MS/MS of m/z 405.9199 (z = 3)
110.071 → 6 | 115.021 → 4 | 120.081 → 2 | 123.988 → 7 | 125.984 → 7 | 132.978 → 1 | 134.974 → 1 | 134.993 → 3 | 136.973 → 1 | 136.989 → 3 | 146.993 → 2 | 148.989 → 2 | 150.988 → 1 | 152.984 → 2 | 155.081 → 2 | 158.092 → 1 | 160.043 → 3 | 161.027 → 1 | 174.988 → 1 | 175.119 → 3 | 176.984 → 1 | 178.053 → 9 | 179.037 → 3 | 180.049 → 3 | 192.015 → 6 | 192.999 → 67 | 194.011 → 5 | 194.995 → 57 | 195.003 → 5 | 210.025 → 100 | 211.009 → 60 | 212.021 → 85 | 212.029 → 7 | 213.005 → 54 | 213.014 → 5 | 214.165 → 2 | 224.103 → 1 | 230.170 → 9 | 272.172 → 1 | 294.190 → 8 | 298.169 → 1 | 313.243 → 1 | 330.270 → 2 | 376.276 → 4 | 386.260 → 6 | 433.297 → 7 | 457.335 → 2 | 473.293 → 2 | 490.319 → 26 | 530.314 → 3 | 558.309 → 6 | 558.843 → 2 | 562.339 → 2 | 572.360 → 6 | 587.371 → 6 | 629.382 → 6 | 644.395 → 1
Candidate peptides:
1) VK(+229.16)DGPGGK(+229.16) - strong
Theoretical neutral mass: 1214.7389 Da
Precursor error: -0.8 ppm
Explained intensity: 13%
Backbone bonds with an ion: 7 of 7
Source protein: Sterol carrier protein 2 (Scp2, P32020)
Residues: 463-470
Stretches of unproven order: none
Explained peaks: {"376.276": "y1", "433.297": "y2", "490.319": "y3", "587.371": "y4", "294.190": "y4 2+", "644.395": "y5", "558.843": "y7 2+", "457.335": "b2", "572.360": "b3", "629.382": "b4", "473.293": "y3-NH3", "230.170": "tag ion"}

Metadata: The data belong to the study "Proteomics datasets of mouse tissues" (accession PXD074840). The sample was taken from Mus musculus. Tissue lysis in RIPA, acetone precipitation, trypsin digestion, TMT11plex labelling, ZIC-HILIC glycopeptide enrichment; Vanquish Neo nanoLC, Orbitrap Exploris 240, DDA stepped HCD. The sample: strain: C57BL/6N; sex: male and female mixed in TMT set. The digestion used trypsin. Instrument = Orbitrap Exploris 240; fragmentation = HCD.